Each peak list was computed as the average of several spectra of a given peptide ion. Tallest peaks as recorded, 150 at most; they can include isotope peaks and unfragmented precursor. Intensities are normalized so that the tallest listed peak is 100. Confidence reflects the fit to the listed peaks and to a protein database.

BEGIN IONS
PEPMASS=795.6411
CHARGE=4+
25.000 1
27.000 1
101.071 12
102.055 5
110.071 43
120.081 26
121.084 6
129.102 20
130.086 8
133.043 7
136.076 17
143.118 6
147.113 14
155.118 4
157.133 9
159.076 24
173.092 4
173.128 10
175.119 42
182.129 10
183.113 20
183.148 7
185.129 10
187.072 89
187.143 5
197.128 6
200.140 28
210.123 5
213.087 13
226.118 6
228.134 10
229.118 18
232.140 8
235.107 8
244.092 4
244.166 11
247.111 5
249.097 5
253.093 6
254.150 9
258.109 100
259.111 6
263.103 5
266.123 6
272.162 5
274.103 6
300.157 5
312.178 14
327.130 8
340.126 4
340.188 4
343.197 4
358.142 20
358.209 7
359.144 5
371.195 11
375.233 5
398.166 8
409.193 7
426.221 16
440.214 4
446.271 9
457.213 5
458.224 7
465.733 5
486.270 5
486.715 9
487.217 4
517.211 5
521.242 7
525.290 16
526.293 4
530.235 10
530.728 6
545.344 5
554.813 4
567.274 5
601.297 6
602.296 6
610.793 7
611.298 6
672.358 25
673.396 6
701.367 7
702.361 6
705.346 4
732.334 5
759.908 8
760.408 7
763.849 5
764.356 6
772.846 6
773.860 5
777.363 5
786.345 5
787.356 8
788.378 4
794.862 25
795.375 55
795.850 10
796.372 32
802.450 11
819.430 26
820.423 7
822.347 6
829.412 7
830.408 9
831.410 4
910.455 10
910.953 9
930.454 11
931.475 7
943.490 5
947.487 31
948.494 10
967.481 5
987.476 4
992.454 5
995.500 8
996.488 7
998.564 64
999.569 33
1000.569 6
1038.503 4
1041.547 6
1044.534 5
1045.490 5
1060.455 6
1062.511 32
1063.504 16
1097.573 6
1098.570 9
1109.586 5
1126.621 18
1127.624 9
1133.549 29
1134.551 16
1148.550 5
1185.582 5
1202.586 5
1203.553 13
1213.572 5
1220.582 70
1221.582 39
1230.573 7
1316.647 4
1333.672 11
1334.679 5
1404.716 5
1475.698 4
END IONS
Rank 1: QVMVY(+15.99)THDSIGLGEDGPTHQPVEQVASLR - 90%
Modifications: oxidation on Y5; Chemical formula: C136H215N39O47S; Calculated mass: 3178.5353 Da; Explained intensity: 25%; Cleavages seen: 13 of 28; Species: Escherichia coli; Order not shown by the fragments: Q1-V2, M3-I10, G11-L12, G13-E14, G16-H19, P21-V22, S27-L28
Annotated peaks:
- 998.564: y9+
- 110.071: H immonium
- 175.119: y1+
- 999.569: y9+ isotope
- 200.140: a2+
- 1126.621: y10+
- 136.076: Y immonium
- 101.071: a1+
- 802.450: y7+
- 228.134: b2+
- 530.235: b9-H2O++
- 910.455: y17++
- 910.953: y17++ isotope
- 446.271: y4+
- 486.715: b8-H2O++
- 254.150: ASL-H2O internal
- 1127.624: y10+ isotope
- 995.500: y19++
- 759.908: y14++
- 358.209: y3-NH3+
- 760.408: y14++ isotope
- 673.396: y6+
- 1000.569: y9+ 2nd isotope
- 1060.455: b9-NH3+
- 530.728: b9-NH3++
- 272.162: ASL internal
- 300.157: LGE internal
- 773.860: b14++
- 102.055: E immonium
- 1109.586: y10-NH3+
- 210.123: b2-H2O+
- 375.233: y3+
- 545.344: y5+
- 554.813: y10-H2O++
- 340.126: HDS internal
- 487.217: b8-H2O++ isotope

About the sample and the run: Taxon: Escherichia coli. Precursor fragmentation: HCD.